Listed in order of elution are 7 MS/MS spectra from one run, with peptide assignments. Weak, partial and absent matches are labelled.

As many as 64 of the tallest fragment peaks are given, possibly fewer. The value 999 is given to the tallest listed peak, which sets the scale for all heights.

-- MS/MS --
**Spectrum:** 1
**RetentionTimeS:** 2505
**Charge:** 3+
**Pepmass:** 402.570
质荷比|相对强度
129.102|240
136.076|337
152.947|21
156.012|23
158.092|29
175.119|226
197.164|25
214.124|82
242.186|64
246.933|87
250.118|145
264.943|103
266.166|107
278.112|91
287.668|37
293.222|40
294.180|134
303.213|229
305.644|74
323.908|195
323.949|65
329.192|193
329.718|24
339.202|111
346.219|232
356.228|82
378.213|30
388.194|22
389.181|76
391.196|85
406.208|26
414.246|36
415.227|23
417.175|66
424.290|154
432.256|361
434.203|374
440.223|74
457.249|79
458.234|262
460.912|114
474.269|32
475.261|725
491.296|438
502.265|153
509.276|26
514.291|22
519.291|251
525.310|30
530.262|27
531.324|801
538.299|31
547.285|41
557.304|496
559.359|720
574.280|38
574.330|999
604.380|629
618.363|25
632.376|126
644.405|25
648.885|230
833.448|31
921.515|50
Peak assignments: 574.330 y4, 475.261 y3, 604.380 a5, 557.304 y4-NH3, 491.296 a4, 136.076 Y immonium, 458.234 y3-NH3, 519.291 b4, 346.219 y2, 175.119 y1, 329.192 y2-NH3, 502.265 b4-NH3, 250.118 int(NY-CO), 632.376 b5, 339.202 b3-NH3, 278.112 int(NY), 391.196 int(NYI), 356.228 b3, 457.249 y3-H2O, 242.186 b2, 287.668 y4 2+, 538.299 y8-NH3 2+, 833.448 y6-NH3, 158.092 y1-NH3, 406.208 int(KNY)
Proposed peptides:
#1 IKNYIVEK[Carbamyl]R, fairly high
Elemental formula: C54H92N16O15 | Share of listed intensity explained: 55% | Bonds covered: 7 of 8 | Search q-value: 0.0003

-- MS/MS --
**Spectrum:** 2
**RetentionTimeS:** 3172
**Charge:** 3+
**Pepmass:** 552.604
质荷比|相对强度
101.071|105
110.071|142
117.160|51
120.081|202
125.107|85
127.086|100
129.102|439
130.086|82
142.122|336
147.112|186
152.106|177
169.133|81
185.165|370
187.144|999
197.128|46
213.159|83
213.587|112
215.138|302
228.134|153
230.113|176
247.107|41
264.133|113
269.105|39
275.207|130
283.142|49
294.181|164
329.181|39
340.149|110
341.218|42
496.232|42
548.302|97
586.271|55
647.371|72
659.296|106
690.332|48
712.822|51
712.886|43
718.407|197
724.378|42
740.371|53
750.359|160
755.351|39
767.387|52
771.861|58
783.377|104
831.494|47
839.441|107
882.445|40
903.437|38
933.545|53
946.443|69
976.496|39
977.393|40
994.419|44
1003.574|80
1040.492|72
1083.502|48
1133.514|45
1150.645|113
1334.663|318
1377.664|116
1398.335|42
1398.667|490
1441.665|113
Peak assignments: 187.144 a2, 129.102 y1-H2O, 215.138 b2, 120.081 F immonium, 147.112 y1, 230.113 int(TGA), 294.181 y2, 228.134 int(GAV), 110.071 H immonium, 1377.664 y12-CH4SO, 1441.665 y12, 783.377 y6, 130.086 y1-NH3, 946.443 y7, 771.861 y13 2+, 712.822 y12-NH3 2+, 1083.502 y8, 197.128 b2-H2O, 882.445 y7-CH4SO, 755.351 b13 2+, 329.181 int(TGAV)
Proposed peptides:
#1 LTGAVMHYGNM[Oxidation]K[Carbamyl]FK, low

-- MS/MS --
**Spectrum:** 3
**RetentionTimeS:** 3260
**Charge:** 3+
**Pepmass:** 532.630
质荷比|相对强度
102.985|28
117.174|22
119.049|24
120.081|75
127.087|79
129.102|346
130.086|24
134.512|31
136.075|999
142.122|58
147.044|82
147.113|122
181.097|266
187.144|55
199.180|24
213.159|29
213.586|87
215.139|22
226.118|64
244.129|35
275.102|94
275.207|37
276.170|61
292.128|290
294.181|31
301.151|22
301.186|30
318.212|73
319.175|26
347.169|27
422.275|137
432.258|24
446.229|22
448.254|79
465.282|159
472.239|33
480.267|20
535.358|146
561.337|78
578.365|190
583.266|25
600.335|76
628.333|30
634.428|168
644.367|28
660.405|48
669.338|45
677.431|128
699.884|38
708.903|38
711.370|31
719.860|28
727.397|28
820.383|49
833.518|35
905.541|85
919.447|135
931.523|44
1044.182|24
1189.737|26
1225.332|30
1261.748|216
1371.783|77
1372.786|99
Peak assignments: 136.075 Y immonium, 129.102 y1-H2O, 292.128 b2, 578.365 y4, 465.282 y3, 919.447 b8, 677.431 y5, 147.113 y1, 275.102 b2-NH3, 448.254 y3-NH3, 561.337 y4-NH3, 120.081 F immonium, 318.212 y2, 820.383 b7, 660.405 y5-NH3, 931.523 y8-NH3, 833.518 y7, 244.129 int(DK), 472.239 int(LDKD), 301.186 y2-NH3, 213.159 int(VL), 644.367 y11-NH3 2+, 319.175 int(FK[Carbamyl]), 130.086 y1-NH3, 432.258 int(LFK[Carbamyl]), 301.151 int(KDG)
Proposed peptides:
#1 YQLDKDGVVLFK[Carbamyl]K, fairly high
Elemental formula: C74H118N18O21 | Share of listed intensity explained: 57% | Bonds covered: 8 of 12 | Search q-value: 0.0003

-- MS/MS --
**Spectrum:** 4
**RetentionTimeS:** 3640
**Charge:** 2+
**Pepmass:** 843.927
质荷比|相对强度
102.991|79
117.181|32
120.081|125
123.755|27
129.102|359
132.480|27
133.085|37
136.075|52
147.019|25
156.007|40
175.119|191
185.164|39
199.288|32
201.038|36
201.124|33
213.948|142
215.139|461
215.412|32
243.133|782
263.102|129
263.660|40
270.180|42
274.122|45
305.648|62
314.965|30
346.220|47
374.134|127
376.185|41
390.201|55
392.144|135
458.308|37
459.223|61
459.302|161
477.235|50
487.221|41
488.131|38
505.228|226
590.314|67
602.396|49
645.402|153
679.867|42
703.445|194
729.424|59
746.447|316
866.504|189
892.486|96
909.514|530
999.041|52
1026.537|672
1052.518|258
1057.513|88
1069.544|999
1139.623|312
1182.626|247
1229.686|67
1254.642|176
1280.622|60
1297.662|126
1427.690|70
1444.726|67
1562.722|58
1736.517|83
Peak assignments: 1069.544 y8, 243.133 b2, 909.514 y7, 215.139 a2, 746.447 y6, 1052.518 y8-NH3, 1182.626 y9, 505.228 b4, 175.119 y1, 459.302 y3, 645.402 y5, 392.144 int(EFD), 263.102 int(FD), 374.134 int(EFD-H2O), 1297.662 y10, 120.081 F immonium, 892.486 y7-NH3, 1427.690 y11-NH3, 1444.726 y11, 1280.622 y10-NH3, 729.424 y6-NH3, 390.201 b3, 136.075 Y immonium, 477.235 a4, 346.220 y2, 274.122 int(IC[Carbamidomethyl]), 376.185 int(FDI), 487.221 b4-H2O
Proposed peptides:
#1 IEFDIC[Carbamidomethyl]YTSVLK[Carbamyl]R, fairly high
Elemental formula: C75H119N19O23S | Share of listed intensity explained: 63% | Bonds covered: 10 of 12 | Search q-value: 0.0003

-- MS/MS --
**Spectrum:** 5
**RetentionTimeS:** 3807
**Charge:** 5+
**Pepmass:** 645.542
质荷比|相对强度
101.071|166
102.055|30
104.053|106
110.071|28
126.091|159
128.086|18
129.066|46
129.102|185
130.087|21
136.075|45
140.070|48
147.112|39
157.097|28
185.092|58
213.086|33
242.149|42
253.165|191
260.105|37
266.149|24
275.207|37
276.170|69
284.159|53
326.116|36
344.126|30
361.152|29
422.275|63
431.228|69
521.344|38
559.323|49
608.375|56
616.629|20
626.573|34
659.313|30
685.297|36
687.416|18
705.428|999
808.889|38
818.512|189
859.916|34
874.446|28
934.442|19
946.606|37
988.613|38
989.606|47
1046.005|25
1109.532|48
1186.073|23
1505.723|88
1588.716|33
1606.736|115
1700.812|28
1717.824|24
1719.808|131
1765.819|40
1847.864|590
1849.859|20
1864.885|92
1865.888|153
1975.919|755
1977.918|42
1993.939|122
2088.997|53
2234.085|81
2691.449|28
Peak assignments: 705.428 y6, 1975.919 b17-H2O, 1847.864 b16-H2O, 818.512 y7, 129.102 y1-H2O, 101.071 a1, 126.091 K(ac)-NH3 immonium, 1865.888 b16, 1719.808 b15-NH3, 1993.939 b17, 1606.736 b14-NH3, 104.053 M immonium, 431.228 int(PSVF), 276.170 int(FK), 422.275 y3, 185.092 int(PS), 608.375 y5, 2088.997 b18-H2O, 284.159 int(PSV), 559.323 int(PSVFK), 1109.532 b19-NH3 2+, 242.149 int(QL), 147.112 y1, 988.613 y8, 521.344 y4, 260.105 int(MQ), 275.207 y2, 685.297 b6-H2O, 859.916 b15-H2O 2+, 213.086 b2-NH3, 344.126 b3-NH3, 102.055 E immonium, 361.152 b3, 157.097 int(PS-CO), 110.071 H immonium, 266.149 int(PSV-H2O), 130.087 y1-NH3, 687.416 y6-H2O
Proposed peptides:
#1 QTMQVDEHARPQTTLEQLQK[Acetyl]LPSVFKK via the M+1 peak, fairly high
Elemental formula: C141H232N40O44S | Share of listed intensity explained: 80% | Bonds covered: 11 of 26 | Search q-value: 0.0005

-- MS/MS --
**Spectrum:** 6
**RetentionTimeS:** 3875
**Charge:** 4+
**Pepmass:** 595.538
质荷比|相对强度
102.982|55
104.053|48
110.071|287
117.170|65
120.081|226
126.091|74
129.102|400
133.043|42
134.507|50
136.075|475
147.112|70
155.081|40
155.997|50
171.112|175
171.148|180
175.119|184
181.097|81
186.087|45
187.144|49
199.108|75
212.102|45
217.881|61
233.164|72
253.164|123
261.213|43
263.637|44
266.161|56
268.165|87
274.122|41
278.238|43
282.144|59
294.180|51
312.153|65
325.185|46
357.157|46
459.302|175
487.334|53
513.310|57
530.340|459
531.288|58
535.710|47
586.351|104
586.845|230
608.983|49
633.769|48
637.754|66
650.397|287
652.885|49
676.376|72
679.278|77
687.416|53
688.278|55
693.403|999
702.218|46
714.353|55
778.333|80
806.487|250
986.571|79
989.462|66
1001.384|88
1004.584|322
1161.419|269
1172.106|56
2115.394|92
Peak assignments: 693.403 y5, 136.075 Y immonium, 530.340 y4, 1004.584 y8, 110.071 H immonium, 1161.419 b9, 806.487 y6, 175.119 y1, 171.112 int(TP-CO), 459.302 y3, 1001.384 b8, 181.097 int(TP-H2O), 778.333 b13-H2O 2+, 986.571 y8-H2O, 679.278 b11-H2O 2+, 199.108 int(TP), 676.376 y5-NH3, 637.754 b10 2+, 513.310 y4-NH3, 266.161 b2, 688.278 b11 2+, 104.053 M immonium, 133.043 C(cam) immonium, 274.122 int(C[Carbamidomethyl]L)
Proposed peptides:
#1 KHNNC[Carbamidomethyl]M[Oxidation]AEC[Carbamidomethyl]LTPTIYAK[Carbamyl]LR, fairly high
Elemental formula: C99H163N31O31S3 | Share of listed intensity explained: 57% | Bonds covered: 10 of 18 | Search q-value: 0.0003

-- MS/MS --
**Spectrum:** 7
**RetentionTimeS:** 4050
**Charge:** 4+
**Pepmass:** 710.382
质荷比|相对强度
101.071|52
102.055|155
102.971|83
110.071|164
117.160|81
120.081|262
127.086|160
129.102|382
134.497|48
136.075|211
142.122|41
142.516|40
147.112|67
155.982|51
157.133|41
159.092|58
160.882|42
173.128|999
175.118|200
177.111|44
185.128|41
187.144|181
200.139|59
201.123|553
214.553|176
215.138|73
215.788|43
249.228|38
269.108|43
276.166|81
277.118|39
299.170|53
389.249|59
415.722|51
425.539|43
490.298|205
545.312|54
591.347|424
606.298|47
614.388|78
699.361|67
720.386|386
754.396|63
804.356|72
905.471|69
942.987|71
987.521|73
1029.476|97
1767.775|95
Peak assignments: 173.128 a2, 201.123 b2, 591.347 y5, 720.386 y6, 490.298 y4, 175.118 y1, 187.144 int(TL-CO), 110.071 H immonium, 102.055 E immonium, 276.166 y2, 215.138 int(TL), 905.471 y8, 389.249 y3, 159.092 W immonium, 101.071 Q immonium, 415.722 y7-H2O 2+
Proposed peptides:
#1 SLVTLDGGK[Acetyl]LIHVQKWN[Deamidated]GQETTLTR via the M+1 peak, medium
#2 SLVTLDGGK[Acetyl]LIHVQ[Deamidated]KWNGQETTLTR via the M+1 peak, very low

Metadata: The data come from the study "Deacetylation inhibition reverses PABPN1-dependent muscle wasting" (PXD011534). Organism of origin: Mus musculus. Experimental condition: genotype: PABPN1 knockdown (shRNA); extract: acetyl-lysine peptide enrichment. The peptides come from proteins digested with trypsin. Measurements were performed with Q Exactive as the instrument.